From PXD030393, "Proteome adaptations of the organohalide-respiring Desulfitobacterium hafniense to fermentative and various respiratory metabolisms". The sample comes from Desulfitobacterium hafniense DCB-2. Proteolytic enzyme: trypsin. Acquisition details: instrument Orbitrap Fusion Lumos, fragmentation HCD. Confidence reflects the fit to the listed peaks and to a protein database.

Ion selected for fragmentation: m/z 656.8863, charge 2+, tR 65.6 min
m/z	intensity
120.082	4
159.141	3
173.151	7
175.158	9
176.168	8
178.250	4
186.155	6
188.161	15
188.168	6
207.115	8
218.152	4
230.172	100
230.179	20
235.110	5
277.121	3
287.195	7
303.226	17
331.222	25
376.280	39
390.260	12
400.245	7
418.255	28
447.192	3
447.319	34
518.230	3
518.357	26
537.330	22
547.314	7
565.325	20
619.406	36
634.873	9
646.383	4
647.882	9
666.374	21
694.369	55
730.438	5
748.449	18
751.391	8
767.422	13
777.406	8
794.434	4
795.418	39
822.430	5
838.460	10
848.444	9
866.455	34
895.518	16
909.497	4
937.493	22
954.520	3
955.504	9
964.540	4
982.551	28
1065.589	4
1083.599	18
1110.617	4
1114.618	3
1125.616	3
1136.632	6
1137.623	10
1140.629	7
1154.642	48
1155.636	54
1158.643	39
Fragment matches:
| m/z | ion |
|---|---|
| 230.172 | whole tag |
| 694.369 | b4 |
| 795.418 | b5 |
| 376.280 | y1 |
| 619.406 | y4 |
| 866.455 | b6 |
| 447.319 | y2 |
| 982.551 | y7 |
| 418.255 | b2 |
| 518.357 | y3 |
| 331.222 | b1 |
| 537.330 | a3 |
| 937.493 | b7 |
| 666.374 | a4 |
| 565.325 | b3 |
| 748.449 | y5 |
| 303.226 | a1 |
| 895.518 | y6 |
| 767.422 | a5 |
| 390.260 | a2 |
| 838.460 | a6 |
| 647.882 | p-H2O++ |
| 848.444 | b6-H2O |
| 207.115 | int(SF-CO) |
| 777.406 | b5-H2O |
| 547.314 | b3-H2O |
| 400.245 | b2-H2O |
| 730.438 | y5-H2O |
| 235.110 | int(SF) |
| 120.082 | immonium F |
| 909.497 | a7 |
| 964.540 | y7-H2O |
| 277.121 | int(FE) |
Proposed sequence: (tmt)-TSFETAAK(tmt)
Confidence: very high
Could also be: -
Modified residues: a TMT 6/10/11-plex tag on the N-terminus and a TMT 6/10/11-plex tag on K8
Elemental formula: C53[13C]8H99N11[15N]2O18
Calculated monoisotopic mass: 1311.7440 Da
Precursor mass error: +10.7 ppm
Intensity explained: 67%
Cleavages seen: 7 of 7
Protein's organism: Desulfitobacterium hafniense
Neutral mass: 1311.758 Da
Order taken from the database: none